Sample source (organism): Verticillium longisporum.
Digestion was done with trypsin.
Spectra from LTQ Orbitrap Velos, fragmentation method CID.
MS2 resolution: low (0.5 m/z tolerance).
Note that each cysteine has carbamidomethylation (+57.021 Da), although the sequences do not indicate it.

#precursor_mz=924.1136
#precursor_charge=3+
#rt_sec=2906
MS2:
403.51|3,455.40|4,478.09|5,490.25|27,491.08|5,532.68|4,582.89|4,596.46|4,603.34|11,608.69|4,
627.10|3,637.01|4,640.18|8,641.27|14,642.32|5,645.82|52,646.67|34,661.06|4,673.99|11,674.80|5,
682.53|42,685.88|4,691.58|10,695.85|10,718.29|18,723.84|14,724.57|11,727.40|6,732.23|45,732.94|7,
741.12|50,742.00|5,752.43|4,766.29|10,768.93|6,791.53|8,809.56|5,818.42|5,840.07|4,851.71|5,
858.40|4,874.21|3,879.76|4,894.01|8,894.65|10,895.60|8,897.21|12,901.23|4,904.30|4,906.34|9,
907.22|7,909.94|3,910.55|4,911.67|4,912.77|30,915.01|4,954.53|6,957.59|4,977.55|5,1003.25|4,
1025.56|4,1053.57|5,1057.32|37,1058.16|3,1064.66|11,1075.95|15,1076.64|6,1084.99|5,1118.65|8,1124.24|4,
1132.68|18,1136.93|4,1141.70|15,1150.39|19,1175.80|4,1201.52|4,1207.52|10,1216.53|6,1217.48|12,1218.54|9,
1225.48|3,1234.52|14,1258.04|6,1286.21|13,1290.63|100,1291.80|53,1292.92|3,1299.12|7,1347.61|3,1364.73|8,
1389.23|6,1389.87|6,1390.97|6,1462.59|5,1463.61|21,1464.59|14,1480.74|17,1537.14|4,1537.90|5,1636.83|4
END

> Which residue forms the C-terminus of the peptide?
Arginine, i.e. R.

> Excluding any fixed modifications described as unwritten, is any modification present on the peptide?
The answer is yes: oxidation on M13.

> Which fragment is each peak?
y4 490.25, y4 iso1 491.08, y5 603.34, b6-NH3 641.27, b6-NH3 iso1 642.32, y11^2 645.82, b13-H2O^2 682.53, b13^2 691.58, y12^2 695.85, b14-H2O^2 or b14-NH3^2 732.23, b14^2 741.12, y6 766.29, y13^2 768.93, y14^2 818.42, y7 894.65, y19^2 1057.32, y9 1064.66, b20-NH3^2 or b20-H2O^2 1075.95, y20^2 1150.39, y21^2 1207.52, b12-H2O 1216.53, b12-NH3 1217.48, b12-NH3 iso1 1218.54, b12 1234.52, y23^2 1286.21, y11 1290.63, y11 iso1 1291.80, y12 1389.87, y12 iso1 1390.97, b14-NH3 1463.61, b14-NH3 iso1 1464.59, b14 1480.74

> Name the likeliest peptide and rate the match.
QAGTNWPGHGEVM[Oxidation]VPEGLQYLSVER (high, 99%)

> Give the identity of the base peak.
The peak at m/z 1290.63 comes from y11, that is, the last 11 residues (PEGLQYLSVER), charge 1+.